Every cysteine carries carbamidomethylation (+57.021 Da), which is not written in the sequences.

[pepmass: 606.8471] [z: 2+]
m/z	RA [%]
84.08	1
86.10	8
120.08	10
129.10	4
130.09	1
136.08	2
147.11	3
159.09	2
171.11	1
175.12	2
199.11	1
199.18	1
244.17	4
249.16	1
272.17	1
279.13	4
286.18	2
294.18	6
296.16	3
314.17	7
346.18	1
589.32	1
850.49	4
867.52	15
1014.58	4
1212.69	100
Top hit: [Formyl]-AVFPSVVGRPR
Match probability: 0.40
Not ruled out: something unlisted, probability 0.60
Neutral mass: 1211.680 Da
Assignments: 175.12: y1, 272.17: y2, 867.52: y8, 1014.58: y9, 199.11: b2, 346.18: b3, 850.49: y8-NH3, 171.11: a2, 1212.69: p, 286.18: SVV internal, 120.08: immonium F

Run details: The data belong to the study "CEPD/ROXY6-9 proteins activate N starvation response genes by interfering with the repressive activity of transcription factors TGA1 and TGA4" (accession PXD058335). Taxonomy: Arabidopsis thaliana. Conditions of this sample: strain: Col-0; material: root; treatment: biotin 150 µM, 1 h; extract: streptavidin pull-down of biotinylated proteins. The enzyme used for digestion was trypsin. These spectra were measured on Q Exactive HF. Processing: isotope clusters collapsed and converted to charge 1; other peaks left as measured.